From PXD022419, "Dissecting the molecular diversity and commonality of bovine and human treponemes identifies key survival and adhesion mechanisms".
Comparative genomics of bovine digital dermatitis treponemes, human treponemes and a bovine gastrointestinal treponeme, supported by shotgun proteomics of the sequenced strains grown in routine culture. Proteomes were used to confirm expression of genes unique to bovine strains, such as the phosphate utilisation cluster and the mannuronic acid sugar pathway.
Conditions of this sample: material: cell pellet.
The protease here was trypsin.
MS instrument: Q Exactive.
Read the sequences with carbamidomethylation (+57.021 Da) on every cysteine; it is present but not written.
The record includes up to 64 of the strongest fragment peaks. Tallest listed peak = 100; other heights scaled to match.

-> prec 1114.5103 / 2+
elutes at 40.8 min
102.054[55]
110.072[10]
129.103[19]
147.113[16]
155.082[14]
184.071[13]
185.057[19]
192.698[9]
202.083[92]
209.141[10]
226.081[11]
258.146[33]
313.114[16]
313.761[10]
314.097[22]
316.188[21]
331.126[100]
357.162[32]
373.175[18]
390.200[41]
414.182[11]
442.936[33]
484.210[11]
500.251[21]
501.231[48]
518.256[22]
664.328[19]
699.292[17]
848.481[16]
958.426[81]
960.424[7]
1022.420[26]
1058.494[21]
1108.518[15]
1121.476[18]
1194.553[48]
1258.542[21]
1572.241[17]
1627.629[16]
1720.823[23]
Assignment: NSELGPMQLHVGANM[Oxidation]DQNEK - high, 90%
Formula: C90H146N28O34S2 | Monoisotopic mass: 2226.9998 Da | Precursor mass error: +2.8 ppm | Intensity explained: 77% | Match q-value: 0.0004 | Precursor neutral mass: 2227.006 Da
Explained peaks:
- 331.126: b3
- 202.083: b2
- 958.426: y9-CH4SO
- 102.054: imm E
- 1194.553: y11-CH4SO
- 501.231: b5
- 390.200: y3
- 258.146: y2-H2O
- 357.162: int(PMQ)
- 1022.420: y9
- 314.097: b3-NH3
- 518.256: y4
- 500.251: y4-H2O
- 1258.542: y11
- 185.057: b2-NH3
- 129.103: y1-H2O
- 373.175: y3-NH3
- 1121.476: y10
- 147.113: y1
- 313.114: b3-H2O
- 155.082: int(GP)
- 184.071: b2-H2O
- 484.210: b5-NH3
- 414.182: int(GPMQ)
- 110.072: imm H